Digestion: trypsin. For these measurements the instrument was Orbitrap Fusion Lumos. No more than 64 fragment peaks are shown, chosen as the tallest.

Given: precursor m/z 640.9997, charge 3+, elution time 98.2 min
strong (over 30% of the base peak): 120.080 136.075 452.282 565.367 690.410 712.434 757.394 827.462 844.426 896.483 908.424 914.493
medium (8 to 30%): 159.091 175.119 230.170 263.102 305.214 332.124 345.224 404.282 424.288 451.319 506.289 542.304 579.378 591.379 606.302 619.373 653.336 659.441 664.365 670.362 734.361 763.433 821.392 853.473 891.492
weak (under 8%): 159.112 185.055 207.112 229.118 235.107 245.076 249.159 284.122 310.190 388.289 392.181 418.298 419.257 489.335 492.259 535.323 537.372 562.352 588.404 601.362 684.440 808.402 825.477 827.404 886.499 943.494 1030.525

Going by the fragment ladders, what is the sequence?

Since the precursor at m/z 640.9997 has charge 3+, its neutral mass is 1919.977 Da.

y series (read from the C-terminus; start 19.018, water plus a proton):
y1 175.119: +156.101 = R
y3 345.224: +170.105 = possibly A + V, or G + L/I (order not shown)
y4 492.259: +147.035 = M(+15.99)
y5 606.302: +114.043 = N
y6 734.361: +128.059 = Q
y7 821.392: +87.031 = S
y8 908.424: +87.032 = S
Beyond the last y ion, up to the whole peptide (MH+): 1012.56 = residues left unassigned

Reading from the N-terminal end, the b series starts at a proton (1.007):
b1 452.282: +451.275 = F with the terminal +304.21
b2 565.367: +113.085 = L/I
b3 712.434: +147.067 = F
b4 827.462: +115.028 = D
b5 914.493: +87.031 = S

Joining the ladders at b 914.493 and y 908.424: 99.07 = V

Reading, N- to C-terminus: [TMTpro]-FLFDSVSSQNM[Oxidation][170.105]R (unresolved stretches are given as masses). L stands for leucine or isoleucine, which have the same mass.

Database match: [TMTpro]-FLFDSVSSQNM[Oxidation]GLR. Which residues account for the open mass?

GL weighs 170.106, for the gap of 170.105.
Peptide mass: 1919.974 Da (calculated).

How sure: high, 99%
Fragment assignments: 120.080 is Imm-F | 175.119 is y1 | 235.107 is int. FD-CO | 263.102 is int. FD | 305.214 is cleaved tag | 345.224 is y3 | 424.288 is a1 | 452.282 is b1 | 492.259 is y4 | 537.372 is a2 | 542.304 is y5-CH4SO | 565.367 is b2 | 606.302 is y5 | 670.362 is y6-CH4SO | 684.440 is a3 | 712.434 is b3 | 734.361 is y6 | 757.394 is y7-CH4SO | 821.392 is y7 | 827.462 is b4 | 844.426 is y8-CH4SO | 886.499 is a5 | 896.483 is b5-H2O | 908.424 is y8 | 914.493 is b5 | 943.494 is y9-CH4SO | 1030.525 is y10-CH4SO